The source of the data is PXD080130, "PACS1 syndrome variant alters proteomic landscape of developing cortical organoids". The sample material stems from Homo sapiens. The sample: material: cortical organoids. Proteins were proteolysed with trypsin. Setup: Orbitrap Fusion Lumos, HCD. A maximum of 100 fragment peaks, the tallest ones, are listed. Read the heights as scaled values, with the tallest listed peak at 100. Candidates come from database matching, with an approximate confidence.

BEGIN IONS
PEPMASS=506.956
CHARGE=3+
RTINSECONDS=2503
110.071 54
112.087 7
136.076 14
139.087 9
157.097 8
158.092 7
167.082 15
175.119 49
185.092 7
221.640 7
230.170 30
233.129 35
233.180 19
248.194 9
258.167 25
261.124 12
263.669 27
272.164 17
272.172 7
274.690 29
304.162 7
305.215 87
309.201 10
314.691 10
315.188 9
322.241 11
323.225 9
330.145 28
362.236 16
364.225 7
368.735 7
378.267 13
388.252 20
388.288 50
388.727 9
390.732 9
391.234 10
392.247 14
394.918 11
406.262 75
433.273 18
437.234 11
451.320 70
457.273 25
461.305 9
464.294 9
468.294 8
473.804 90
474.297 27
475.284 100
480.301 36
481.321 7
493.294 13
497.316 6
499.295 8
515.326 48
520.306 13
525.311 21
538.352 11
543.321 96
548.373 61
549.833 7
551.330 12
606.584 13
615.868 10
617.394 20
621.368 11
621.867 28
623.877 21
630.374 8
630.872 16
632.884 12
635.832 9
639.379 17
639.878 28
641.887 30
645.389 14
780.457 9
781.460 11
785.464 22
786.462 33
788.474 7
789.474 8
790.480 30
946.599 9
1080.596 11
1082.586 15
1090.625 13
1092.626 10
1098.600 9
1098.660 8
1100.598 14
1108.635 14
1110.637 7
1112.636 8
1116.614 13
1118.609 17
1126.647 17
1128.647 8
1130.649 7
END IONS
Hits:
1. (tmtpro)-TS(ph)LPK(tmtpro)ER (85%)
2. (tmtpro)-TS(ph)PLK(tmtpro)ER (10%)
Calculated mass: 1517.8464 Da; Cleavages seen: 5 of 6; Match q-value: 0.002; Measured neutral mass: 1517.846 Da; Stretches of unproven order: L3-P4
Annotation (top candidate):
112.087	Imm-R-NH3
158.092	y1-NH3+
175.119	y1+
304.162	y2+
305.215	cleaved tag
368.735	y3++
378.267	a1+
406.262	b1+
473.804	y5++
474.297	p-H3PO4+++
475.284	b2-H3PO4+
946.599	y5+